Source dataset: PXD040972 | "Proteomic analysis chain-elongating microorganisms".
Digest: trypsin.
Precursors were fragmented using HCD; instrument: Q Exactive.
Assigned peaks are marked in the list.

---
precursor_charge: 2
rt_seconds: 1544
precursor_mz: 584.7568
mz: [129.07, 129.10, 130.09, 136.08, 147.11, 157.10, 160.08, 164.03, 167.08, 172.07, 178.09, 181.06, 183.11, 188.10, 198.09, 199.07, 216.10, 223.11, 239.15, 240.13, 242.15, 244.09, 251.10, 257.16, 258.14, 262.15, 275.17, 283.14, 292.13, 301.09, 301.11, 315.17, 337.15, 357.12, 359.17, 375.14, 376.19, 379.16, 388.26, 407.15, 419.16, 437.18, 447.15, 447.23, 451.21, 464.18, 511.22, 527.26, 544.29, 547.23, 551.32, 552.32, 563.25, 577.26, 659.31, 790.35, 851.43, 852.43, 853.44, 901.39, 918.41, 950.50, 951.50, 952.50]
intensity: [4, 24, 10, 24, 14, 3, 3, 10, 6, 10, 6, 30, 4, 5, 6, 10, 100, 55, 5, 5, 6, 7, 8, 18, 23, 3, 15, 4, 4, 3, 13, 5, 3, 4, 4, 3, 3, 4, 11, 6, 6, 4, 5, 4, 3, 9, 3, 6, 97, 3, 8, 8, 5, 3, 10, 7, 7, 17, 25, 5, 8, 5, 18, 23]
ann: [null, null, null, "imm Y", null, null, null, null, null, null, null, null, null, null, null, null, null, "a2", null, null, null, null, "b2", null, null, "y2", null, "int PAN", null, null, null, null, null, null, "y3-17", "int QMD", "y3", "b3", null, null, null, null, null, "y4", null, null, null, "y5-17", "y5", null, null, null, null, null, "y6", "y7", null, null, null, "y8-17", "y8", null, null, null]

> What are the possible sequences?
1. SYQMDPANSR - high

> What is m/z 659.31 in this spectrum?
The peak at m/z 659.31 belongs to y6, i.e. the last 6 residues (DPANSR), charge 1+.

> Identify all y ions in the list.
y2, y3, y4, y5, y6, y7 and y8.

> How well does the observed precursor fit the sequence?
The mass error is +1.0 ppm, as the calculated m/z is 584.7562.